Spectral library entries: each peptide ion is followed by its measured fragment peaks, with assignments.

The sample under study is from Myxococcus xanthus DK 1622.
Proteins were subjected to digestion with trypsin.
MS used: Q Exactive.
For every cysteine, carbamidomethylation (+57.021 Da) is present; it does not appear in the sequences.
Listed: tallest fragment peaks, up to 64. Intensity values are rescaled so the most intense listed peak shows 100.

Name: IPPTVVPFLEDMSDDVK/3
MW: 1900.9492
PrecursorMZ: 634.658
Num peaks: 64
147.113 25 y1
155.082 10
169.098 8
173.129 13 int TV-CO
175.119 15
183.149 22 a2
185.165 18
187.144 11
201.123 11 int TV
211.144 26 b2
213.160 8
215.139 14 int LE-CO
217.134 26 int PF-CO
219.080 8 int MS
233.165 7
243.133 12 int LE
245.128 21 int PF
246.181 38 y2
251.151 9
280.167 12 int PTV-H2O
285.156 8
296.161 8 int PPT
298.177 16 int PTV
318.094 19 int SDD
322.187 20
352.721 14
358.162 10 int LED
358.212 13 int PFL
361.205 13 y3
377.218 8
395.229 35 int PPTV
435.270 8
449.133 15 int DMSD
466.303 16
476.232 12 y4
490.302 7 b5-H2O
494.297 85 int PPTVV
503.212 8
508.313 22 b5
563.267 37 y5
564.164 8
574.331 19
579.390 11 a6
602.283 9 int PFLED
605.379 15
607.382 100 b6
694.306 34 y6
702.425 11
704.435 7 b7
718.468 12
719.462 9
738.419 19
754.435 9
809.334 63 y7
815.502 7
823.508 10 a8
851.501 62 b8
920.368 15 y8-H2O
938.378 59 y8
999.634 9
1051.461 25 y9
1146.699 11
1198.520 8 y10
1295.581 16 y11
Probability correct: 0.99

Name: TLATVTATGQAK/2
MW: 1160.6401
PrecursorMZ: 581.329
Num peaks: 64
84.045 5 imm(Q-NH3)
84.081 16 imm(K-NH3)
86.097 44 imm(L/I)
88.040 4
101.072 13 imm(Q)
110.072 5
129.102 34 y1-H2O
130.086 9 y1-NH3
143.118 8
147.113 16 y1
155.118 6
159.076 4
171.113 4
171.150 5
173.092 6
173.129 8
175.119 10
183.113 8
186.088 6
187.108 6
187.144 100 a2
200.139 54 y2-H2O
201.123 9 y2-NH3
215.104 10
215.139 41 b2
216.098 5
228.134 12
234.144 7
239.150 5
240.134 6
244.092 7
254.150 4
268.165 4 b3-H2O
284.161 5
285.156 5
286.176 9 b3
298.139 11
315.166 6
316.149 10
343.161 4
369.215 6 b4-H2O
403.231 11 y4
438.236 14
494.779 8
499.771 9
504.277 12 y5
543.289 8
547.284 11
551.800 47
572.791 5
575.316 8 y6
646.357 6
661.287 6
676.363 23 y7
720.318 10
733.384 18
775.440 8
818.439 5
819.382 11
846.465 5
875.465 35
918.447 4
929.502 5 y10-H2O
947.514 24 y10
Probability correct: 0.99

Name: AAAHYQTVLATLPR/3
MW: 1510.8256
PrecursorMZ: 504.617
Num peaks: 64
110.072 63 imm(H)
115.087 15 a2
120.081 61
129.102 34
130.086 18
136.076 23 imm(Y)
143.082 12 b2
147.113 35
157.134 23 int LA-CO
166.061 15
171.149 17
173.129 16 int TV-CO
175.119 36 y1
183.149 13
185.128 22 int LA
199.180 46
201.123 11 int TV
204.080 9
218.150 12
227.176 9
235.119 53
255.145 46 y2-NH3
268.166 10
272.172 32 y2
293.159 16
314.172 9
319.198 16
351.177 16 b4
363.171 18 b7-H2O++
372.174 9 b7++
385.254 20 y3
450.238 16
486.305 67 y4
498.248 15
514.242 17 b5
526.760 20
534.230 11
539.332 17 y5-H2O
548.773 17
557.341 97 y5
575.285 13
585.311 49
588.288 10
594.288 13
597.304 28
642.297 20 b6
643.308 10
652.415 13 y6-H2O
653.842 10
665.321 13
670.425 100 y6
714.351 10
715.352 10 a7
725.336 46 b7-H2O
736.360 14
743.346 38 b7
787.374 12
805.385 29
823.389 22
824.401 24 b8-H2O
842.417 20 b8
858.431 15
937.427 13
1050.510 12
Probability correct: 0.99

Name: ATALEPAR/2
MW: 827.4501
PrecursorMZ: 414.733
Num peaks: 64
60.045 3
66.781 11
70.066 18 imm(P)
72.082 32
74.061 18 imm(T)
84.045 4 imm(E-H2O)
84.082 5
86.097 100 imm(L/I)
100.076 4
101.071 4
102.056 3 imm(E)
110.072 9
112.087 4 imm(R-NH3)
115.087 3
116.071 7
120.081 13
129.102 8
136.076 6
143.082 4
143.118 2
145.097 7 a2
147.113 2
155.082 6 b2-H2O
157.134 4
158.093 3 y1-NH3
159.077 2
161.092 17
171.077 2
173.092 6 b2
173.129 6
175.119 23 y1
185.165 27
189.087 9
197.129 3
203.102 5
212.139 3
213.160 7
215.140 2
219.150 4
226.119 4 b3-H2O
231.098 9
242.633 2
245.124 3
255.146 4
262.151 3
272.172 8
274.189 5
284.160 2
343.209 17 y3
344.977 2
425.213 5
472.253 6 y4
474.269 6
484.257 7
526.263 25
556.202 3
585.336 6 y5
589.295 4
597.331 3
616.304 16
618.317 6
639.348 12 y6-NH3
656.372 6 y6
726.374 4
Probability correct: 0.98